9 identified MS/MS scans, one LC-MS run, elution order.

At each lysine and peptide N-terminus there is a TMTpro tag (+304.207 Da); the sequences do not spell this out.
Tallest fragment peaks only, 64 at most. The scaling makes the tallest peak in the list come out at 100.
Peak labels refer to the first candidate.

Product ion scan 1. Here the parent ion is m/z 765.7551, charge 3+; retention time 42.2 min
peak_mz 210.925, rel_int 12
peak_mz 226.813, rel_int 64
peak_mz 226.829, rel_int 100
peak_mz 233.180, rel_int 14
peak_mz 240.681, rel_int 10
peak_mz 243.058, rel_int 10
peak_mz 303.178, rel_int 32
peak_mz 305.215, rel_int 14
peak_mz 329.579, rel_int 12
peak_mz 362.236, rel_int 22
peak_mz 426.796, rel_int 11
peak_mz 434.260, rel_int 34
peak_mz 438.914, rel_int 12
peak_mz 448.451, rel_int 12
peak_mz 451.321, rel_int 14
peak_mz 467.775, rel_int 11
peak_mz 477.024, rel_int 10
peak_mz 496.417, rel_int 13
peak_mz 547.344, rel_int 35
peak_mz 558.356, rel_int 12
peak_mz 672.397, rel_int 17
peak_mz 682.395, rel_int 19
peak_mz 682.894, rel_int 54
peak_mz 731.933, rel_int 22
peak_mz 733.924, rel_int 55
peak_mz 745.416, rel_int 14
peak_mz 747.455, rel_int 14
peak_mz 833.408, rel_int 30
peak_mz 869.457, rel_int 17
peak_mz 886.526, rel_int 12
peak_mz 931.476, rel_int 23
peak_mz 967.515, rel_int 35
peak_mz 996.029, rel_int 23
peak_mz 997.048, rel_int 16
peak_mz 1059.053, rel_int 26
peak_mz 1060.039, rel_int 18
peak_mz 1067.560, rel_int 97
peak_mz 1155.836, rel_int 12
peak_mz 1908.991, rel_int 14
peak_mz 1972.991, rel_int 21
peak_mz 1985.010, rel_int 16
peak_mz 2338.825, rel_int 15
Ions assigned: 303.178 (y2); 833.408 (y8); 682.894 (y10 2+); 869.457 (y14 2+); 967.515 (y16 2+); 362.236 (b1); 558.356 (b3); 672.397 (b4); 931.476 (b7); 682.395 (b8 2+); 731.933 (b9 2+); 997.048 (b15 2+); 305.215 (whole tag)
Peptide: GPVNSGDKVTTAAGEQR (prob. 0.90)
Protein match: Outer membrane protein beta-barrel domain-containing protein (Bd3168, Q6MII9)

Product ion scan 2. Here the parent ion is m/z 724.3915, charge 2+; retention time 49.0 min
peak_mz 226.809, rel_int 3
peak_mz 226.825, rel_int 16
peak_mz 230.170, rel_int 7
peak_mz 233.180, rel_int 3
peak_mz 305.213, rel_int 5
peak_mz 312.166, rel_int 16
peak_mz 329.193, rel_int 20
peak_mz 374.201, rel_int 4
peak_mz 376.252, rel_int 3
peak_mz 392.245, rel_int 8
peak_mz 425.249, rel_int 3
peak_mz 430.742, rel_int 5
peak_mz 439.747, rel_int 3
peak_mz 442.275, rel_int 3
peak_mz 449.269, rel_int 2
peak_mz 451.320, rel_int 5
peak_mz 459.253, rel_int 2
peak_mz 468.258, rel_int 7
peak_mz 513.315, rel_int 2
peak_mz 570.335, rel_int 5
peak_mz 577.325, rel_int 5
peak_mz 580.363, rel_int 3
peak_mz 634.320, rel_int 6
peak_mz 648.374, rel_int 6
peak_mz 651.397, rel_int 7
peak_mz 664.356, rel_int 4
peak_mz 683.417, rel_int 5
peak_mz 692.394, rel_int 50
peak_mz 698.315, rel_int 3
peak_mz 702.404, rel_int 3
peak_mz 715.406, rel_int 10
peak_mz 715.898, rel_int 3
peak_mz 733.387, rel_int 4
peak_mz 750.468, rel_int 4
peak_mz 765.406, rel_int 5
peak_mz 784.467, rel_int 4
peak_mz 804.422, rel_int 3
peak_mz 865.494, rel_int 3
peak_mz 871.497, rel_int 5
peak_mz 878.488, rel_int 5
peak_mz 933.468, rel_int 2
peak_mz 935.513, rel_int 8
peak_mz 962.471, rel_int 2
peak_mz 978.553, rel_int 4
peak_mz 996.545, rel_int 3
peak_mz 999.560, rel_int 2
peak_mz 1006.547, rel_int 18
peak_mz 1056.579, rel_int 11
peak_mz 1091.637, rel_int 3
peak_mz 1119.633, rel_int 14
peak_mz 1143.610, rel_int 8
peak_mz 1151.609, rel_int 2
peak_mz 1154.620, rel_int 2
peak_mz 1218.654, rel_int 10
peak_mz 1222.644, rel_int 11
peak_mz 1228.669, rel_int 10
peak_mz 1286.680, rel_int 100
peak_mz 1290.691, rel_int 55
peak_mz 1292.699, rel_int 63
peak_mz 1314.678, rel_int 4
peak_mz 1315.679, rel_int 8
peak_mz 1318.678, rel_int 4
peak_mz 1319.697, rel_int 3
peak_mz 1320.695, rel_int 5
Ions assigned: 451.320 (y1); 580.363 (y2); 651.397 (y3); 750.468 (y4); 865.494 (y5); 698.315 (b3); 634.320 (b3-CH4SO); 733.387 (b4-CH4SO); 804.422 (b5-CH4SO); 933.468 (b6-CH4SO); 692.394 (precursor-CH4SO 2+); 305.213 (whole tag)
Peptide: M[Oxidation]MDVAEK (prob. 0.85)
Protein match: Ribonuclease PH (rph, Q6MJR9)
Looks chimeric with: SGQSTLGALPGR/2 at m/z 724.41, with 329.193 (y3); 442.275 (y4); 449.269 (b2); 513.315 (y5); 570.335 (y6); 577.325 (b3); 664.356 (b4); 683.417 (y7); 765.406 (b5); 784.467 (y8); 871.497 (y9); 878.488 (b6); 935.513 (b7); 999.560 (y10); 1006.547 (b8); 1056.579 (y11); 1119.633 (b9)

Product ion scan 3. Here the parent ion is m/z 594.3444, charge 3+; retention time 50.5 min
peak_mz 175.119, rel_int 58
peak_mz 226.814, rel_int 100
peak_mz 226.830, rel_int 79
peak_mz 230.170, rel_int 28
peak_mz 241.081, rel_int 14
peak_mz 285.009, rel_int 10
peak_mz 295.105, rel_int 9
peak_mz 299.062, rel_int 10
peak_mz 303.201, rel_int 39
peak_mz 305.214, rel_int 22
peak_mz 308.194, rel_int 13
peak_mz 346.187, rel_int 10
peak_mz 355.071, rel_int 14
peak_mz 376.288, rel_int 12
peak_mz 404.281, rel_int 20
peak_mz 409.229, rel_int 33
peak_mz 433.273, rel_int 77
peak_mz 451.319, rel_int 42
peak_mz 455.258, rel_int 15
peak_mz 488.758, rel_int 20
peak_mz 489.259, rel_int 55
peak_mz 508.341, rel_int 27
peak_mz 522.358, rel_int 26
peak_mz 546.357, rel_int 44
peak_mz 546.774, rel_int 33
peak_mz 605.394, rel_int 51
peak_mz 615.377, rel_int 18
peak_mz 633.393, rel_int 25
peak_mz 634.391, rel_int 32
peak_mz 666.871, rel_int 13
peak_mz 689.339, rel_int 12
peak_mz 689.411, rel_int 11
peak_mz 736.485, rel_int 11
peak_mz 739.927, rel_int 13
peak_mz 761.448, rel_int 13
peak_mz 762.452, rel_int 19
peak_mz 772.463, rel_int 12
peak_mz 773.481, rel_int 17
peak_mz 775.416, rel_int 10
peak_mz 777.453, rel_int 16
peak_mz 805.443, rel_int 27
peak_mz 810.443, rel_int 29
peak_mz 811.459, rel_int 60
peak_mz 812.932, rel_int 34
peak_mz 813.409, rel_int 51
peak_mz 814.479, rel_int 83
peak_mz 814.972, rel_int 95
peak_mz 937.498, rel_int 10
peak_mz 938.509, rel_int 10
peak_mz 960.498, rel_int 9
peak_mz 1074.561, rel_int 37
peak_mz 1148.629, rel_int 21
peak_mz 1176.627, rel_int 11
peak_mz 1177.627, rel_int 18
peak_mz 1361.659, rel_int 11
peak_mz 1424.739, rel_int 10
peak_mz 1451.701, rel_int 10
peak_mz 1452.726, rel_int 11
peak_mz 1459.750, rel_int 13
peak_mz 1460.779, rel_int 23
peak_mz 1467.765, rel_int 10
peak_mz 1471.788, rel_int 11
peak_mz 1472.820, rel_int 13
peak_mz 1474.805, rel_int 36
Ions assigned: 451.319 (y1); 508.341 (y2); 605.394 (y3); 303.201 (y3 2+); 773.481 (y5); 346.187 (b3 2+); 937.498 (b5); 1176.627 (b8); 1148.629 (a8); 305.214 (whole tag); 938.509 (b5 13C)
Peptide: DRDFVAPAPGK (prob. 0.90)
Protein match: Uncharacterized protein (Bd2079, Q6MLD3)

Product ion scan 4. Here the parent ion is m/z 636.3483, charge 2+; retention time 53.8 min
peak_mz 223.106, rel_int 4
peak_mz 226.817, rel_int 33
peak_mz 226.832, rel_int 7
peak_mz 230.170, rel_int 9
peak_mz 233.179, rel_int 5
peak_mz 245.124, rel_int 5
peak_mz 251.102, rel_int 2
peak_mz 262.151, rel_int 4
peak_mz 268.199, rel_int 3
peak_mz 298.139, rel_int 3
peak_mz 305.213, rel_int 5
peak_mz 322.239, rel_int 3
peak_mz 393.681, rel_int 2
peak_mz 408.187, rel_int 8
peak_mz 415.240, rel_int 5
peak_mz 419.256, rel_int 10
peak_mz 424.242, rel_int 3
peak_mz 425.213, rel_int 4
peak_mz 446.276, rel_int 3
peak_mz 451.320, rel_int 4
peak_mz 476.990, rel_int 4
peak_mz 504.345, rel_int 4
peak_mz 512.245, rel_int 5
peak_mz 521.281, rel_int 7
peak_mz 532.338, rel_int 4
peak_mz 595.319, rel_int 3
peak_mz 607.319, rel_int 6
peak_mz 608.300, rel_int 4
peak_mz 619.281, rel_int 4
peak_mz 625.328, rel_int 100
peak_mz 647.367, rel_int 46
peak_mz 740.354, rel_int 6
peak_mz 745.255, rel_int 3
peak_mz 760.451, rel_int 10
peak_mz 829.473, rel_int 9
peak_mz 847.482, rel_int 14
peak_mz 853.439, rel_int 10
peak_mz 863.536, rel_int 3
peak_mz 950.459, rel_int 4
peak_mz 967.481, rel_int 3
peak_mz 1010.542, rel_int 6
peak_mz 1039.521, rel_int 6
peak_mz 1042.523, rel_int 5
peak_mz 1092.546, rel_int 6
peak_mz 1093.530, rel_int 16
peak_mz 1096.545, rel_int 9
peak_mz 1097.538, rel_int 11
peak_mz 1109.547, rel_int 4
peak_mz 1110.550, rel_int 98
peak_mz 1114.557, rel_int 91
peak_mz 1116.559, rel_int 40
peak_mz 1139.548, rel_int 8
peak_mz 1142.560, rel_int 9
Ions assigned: 262.151 (y2); 425.213 (y3); 512.245 (y4); 625.328 (y5); 740.354 (y6); 853.439 (y7); 419.256 (b1); 532.338 (b2); 647.367 (b3); 760.451 (b4); 847.482 (b5); 1010.542 (b6); 245.124 (y2-NH3); 408.187 (y3-NH3); 607.319 (y5-H2O); 608.300 (y5-NH3); 829.473 (b5-H2O); 504.345 (a2); 305.213 (whole tag)
Peptide: NLDLSYSR (prob. 0.99)
Protein match: Mvk protein (mvk, Q6MMJ8)

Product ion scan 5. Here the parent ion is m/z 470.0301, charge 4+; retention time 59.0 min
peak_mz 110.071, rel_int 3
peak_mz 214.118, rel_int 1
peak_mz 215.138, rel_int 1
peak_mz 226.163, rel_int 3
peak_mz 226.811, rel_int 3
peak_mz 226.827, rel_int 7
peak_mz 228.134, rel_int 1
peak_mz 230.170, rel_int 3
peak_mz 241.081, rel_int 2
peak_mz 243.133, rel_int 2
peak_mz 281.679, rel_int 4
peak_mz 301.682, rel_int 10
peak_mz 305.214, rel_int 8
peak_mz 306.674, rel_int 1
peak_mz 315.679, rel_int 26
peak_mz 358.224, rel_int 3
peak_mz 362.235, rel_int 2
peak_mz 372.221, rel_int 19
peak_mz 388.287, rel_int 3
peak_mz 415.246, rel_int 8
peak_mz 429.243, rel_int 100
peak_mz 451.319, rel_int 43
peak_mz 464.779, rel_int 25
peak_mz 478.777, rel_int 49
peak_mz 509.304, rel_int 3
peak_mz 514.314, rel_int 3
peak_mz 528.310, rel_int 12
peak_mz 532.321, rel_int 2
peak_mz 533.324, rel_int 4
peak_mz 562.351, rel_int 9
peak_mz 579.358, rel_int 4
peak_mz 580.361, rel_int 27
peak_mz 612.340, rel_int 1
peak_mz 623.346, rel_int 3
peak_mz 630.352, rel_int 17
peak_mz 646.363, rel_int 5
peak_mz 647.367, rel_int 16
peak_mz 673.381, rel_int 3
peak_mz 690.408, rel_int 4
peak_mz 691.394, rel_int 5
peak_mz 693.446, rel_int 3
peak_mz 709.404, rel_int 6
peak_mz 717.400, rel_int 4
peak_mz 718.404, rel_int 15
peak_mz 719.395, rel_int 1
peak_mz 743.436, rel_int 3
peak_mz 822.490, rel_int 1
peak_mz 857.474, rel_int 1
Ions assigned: 451.319 (y1); 226.163 (y1 2+); 580.361 (y2); 709.404 (y3); 822.490 (y4); 630.352 (b3); 315.679 (b3 2+); 743.436 (b4); 372.221 (b4 2+); 857.474 (b5); 429.243 (b5 2+); 478.777 (b6 2+); 528.310 (b7 2+); 562.351 (y2-H2O); 281.679 (y2-H2O 2+); 691.394 (y3-H2O); 612.340 (b3-H2O); 306.674 (b3-H2O 2+); 214.118 (int NV); 215.138 (int LE-CO); 228.134 (int IN); 243.133 (int LE); 110.071 (imm H); 305.214 (whole tag)
Peptide: TSHINVVLEEK (prob. 0.99)
Protein match: Large ribosomal subunit protein uL22 (rplV, Q6MJ19)

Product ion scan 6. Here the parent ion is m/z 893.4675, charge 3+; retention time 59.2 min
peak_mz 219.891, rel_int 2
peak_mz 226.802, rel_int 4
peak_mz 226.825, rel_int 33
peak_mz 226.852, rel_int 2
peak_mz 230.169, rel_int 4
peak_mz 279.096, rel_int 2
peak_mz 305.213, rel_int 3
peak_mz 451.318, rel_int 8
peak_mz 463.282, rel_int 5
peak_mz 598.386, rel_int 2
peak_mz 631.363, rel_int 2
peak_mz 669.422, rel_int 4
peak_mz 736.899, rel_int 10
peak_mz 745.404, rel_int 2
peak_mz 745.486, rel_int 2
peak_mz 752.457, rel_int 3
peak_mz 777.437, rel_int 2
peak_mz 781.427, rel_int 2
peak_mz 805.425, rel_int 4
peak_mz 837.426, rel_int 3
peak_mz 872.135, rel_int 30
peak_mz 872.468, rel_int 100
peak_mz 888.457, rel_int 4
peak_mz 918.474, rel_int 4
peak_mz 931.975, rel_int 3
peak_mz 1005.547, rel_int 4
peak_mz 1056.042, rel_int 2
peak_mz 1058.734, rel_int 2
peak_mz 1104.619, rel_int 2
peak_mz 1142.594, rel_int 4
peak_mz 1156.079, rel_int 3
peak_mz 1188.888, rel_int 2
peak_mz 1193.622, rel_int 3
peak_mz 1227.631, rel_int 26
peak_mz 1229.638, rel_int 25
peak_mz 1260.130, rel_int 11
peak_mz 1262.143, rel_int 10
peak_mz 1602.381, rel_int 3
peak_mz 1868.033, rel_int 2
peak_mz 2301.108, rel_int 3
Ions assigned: 451.318 (y1); 598.386 (y2); 669.422 (y3); 837.426 (y12 2+); 463.282 (b2); 777.437 (b5); 1005.547 (b7); 1104.619 (b8); 736.899 (b11 2+); 931.975 (b15 2+); 752.457 (y4-CH4SO); 1142.594 (y8-CH4SO); 805.425 (y12-CH4SO 2+); 872.135 (precursor-CH4SO 3+); 305.213 (whole tag)
Peptide: GTLNSVEVRPDSSSEM[Oxidation]AFK (prob. 0.90)
Protein match: Elongation factor G 1 (fusA1, Q6MJ13)

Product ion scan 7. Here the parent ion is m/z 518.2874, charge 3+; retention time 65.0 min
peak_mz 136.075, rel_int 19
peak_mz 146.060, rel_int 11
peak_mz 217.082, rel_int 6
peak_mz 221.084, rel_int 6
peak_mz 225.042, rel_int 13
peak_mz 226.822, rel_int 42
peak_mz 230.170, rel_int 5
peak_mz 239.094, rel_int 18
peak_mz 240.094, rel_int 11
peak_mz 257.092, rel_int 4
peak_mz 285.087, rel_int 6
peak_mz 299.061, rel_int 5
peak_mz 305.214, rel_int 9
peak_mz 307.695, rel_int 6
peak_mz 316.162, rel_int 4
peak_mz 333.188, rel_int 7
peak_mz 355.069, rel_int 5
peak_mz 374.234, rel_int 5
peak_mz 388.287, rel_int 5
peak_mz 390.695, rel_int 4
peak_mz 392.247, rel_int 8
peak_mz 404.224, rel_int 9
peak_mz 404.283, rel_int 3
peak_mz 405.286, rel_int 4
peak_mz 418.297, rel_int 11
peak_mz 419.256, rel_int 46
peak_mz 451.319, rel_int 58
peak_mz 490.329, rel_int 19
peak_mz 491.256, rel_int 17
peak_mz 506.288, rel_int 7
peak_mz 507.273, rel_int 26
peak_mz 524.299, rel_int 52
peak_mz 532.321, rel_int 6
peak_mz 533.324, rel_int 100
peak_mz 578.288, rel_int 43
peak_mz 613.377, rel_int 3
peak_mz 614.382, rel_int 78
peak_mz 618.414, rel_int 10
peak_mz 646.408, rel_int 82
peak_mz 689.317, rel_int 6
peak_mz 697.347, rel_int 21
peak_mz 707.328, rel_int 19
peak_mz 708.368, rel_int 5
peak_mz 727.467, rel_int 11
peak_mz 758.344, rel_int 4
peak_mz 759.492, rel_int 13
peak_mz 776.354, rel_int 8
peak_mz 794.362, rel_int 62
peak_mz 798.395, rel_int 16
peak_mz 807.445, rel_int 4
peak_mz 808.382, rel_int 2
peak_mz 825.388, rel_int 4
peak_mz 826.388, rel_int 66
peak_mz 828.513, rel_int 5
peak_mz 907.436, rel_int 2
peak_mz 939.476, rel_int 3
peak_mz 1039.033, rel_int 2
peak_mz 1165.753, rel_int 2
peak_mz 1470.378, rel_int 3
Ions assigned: 333.188 (y3); 404.224 (y4); 491.256 (y5); 578.288 (y6); 707.328 (y7); 794.362 (y8); 418.297 (b1); 533.324 (b2); 646.408 (b3); 759.492 (b4); 316.162 (y3-NH3); 689.317 (y7-H2O); 776.354 (y8-H2O); 828.513 (b5-H2O); 618.414 (a3); 305.214 (whole tag)
Peptide: LDIISESSAASR (prob. 0.99)
Protein match: Transcription termination/antitermination protein NusA (nusA, Q6MMS7)

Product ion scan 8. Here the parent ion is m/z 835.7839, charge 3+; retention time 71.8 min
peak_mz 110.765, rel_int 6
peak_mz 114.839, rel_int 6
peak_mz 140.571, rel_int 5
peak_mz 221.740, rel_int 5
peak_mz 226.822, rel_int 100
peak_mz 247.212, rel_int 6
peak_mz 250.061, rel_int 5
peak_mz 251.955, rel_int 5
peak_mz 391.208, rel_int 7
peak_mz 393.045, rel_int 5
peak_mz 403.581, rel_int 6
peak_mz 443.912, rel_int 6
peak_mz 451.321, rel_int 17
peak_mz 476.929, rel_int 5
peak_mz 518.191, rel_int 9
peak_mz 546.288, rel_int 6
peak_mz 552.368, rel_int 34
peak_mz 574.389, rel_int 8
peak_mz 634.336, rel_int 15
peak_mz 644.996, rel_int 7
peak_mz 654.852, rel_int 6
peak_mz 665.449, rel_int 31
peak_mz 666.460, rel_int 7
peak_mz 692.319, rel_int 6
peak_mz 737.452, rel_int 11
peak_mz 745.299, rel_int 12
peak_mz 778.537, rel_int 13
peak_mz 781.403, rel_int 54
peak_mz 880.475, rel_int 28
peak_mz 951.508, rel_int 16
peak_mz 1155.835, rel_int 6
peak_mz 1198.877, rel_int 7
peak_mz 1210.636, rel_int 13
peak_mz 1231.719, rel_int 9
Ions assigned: 451.321 (y1); 552.368 (y2); 665.449 (y3); 778.537 (y4); 634.336 (b3); 781.403 (b4); 880.475 (b5); 951.508 (b6); 1210.636 (b9); 1231.719 (y9-CH4SO); 518.191 (int PTDGM[Oxidation])
Peptide: EEAFVATGTPTDGM[Oxidation]ILTK (prob. 0.99)
Protein match: 30S ribosomal protein S1 (B9G79_12765, A0A1Z3NA98)

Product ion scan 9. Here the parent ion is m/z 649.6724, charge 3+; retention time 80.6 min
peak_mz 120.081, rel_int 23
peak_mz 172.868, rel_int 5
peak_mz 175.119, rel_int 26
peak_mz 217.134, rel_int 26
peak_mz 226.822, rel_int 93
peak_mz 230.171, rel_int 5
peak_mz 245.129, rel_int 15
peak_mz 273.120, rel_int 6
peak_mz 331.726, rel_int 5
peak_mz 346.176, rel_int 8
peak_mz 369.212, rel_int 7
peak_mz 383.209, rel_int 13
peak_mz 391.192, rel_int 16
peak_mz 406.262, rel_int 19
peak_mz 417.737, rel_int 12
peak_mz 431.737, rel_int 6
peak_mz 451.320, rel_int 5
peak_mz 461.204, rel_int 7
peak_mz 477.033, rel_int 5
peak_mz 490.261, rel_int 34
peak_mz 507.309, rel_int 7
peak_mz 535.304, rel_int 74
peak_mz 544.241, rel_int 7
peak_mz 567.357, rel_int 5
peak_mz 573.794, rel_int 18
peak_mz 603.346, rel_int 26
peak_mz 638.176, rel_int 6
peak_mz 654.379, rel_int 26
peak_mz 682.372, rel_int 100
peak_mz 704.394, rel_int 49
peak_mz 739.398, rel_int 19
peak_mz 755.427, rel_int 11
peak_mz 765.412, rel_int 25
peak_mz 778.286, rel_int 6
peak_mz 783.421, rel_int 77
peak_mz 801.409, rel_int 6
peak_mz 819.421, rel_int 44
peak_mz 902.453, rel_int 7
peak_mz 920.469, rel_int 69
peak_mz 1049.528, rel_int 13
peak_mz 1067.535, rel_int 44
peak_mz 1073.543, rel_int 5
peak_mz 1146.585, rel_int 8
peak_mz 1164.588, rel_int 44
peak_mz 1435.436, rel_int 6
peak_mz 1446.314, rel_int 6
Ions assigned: 175.119 (y1); 391.192 (y3); 490.261 (y4); 603.346 (y5); 704.394 (y6); 819.421 (y7); 920.469 (y8); 1067.535 (y9); 1164.588 (y10); 406.262 (b1); 535.304 (b2); 682.372 (b3); 783.421 (b4); 273.120 (y2-NH3); 801.409 (y7-H2O); 902.453 (y8-H2O); 1049.528 (y9-H2O); 1146.585 (y10-H2O); 573.794 (y10-H2O 2+); 765.412 (b4-H2O); 507.309 (a2); 654.379 (a3); 755.427 (a4); 217.134 (int PF-CO); 245.129 (int PF); 346.176 (int FTP); 461.204 (int PFTD); 120.081 (imm F)
Peptide: TEFTPFTDTLVTDR (prob. 0.99)
Protein match: Tryptophan halogenase (prnA, Q6MN71)

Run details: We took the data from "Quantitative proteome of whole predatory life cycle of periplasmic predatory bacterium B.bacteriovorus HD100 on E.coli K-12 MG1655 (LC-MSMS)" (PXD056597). The sample material stems from Bdellovibrio bacteriovorus HD100. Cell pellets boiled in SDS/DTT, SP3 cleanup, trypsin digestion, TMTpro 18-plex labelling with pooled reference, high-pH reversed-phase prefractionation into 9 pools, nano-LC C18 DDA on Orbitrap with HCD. For digestion, trypsin was used. The measurements were made on Orbitrap Fusion Lumos.